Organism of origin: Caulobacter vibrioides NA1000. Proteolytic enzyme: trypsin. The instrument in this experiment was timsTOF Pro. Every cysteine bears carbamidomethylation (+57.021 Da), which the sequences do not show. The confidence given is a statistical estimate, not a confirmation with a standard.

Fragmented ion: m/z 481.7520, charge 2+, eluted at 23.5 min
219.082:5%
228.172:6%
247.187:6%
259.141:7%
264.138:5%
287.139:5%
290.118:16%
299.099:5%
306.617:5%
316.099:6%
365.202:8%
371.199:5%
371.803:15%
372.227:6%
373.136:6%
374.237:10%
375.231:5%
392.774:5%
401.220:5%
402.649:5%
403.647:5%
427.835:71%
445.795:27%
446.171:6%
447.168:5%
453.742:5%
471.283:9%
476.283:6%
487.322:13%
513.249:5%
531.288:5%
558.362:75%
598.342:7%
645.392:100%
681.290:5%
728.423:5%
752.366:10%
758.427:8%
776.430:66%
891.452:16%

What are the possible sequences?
{"ADMSALGAVK": 0.99}

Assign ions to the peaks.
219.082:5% ?
228.172:6% y2-H2O
247.187:6% ?
259.141:7% ?
264.138:5% ?
287.139:5% ?
290.118:16% a3
299.099:5% ?
306.617:5% ?
316.099:6% ?
365.202:8% ?
371.199:5% ?
371.803:15% ?
372.227:6% ?
373.136:6% ?
374.237:10% y4
375.231:5% ?
392.774:5% ?
401.220:5% ?
402.649:5% ?
403.647:5% ?
427.835:71% ?
445.795:27% ?
446.171:6% ?
447.168:5% ?
453.742:5% ?
471.283:9% ?
476.283:6% ?
487.322:13% y5
513.249:5% ?
531.288:5% ?
558.362:75% y6
598.342:7% ?
645.392:100% y7
681.290:5% ?
728.423:5% ?
752.366:10% ?
758.427:8% y8-H2O
776.430:66% y8
891.452:16% y9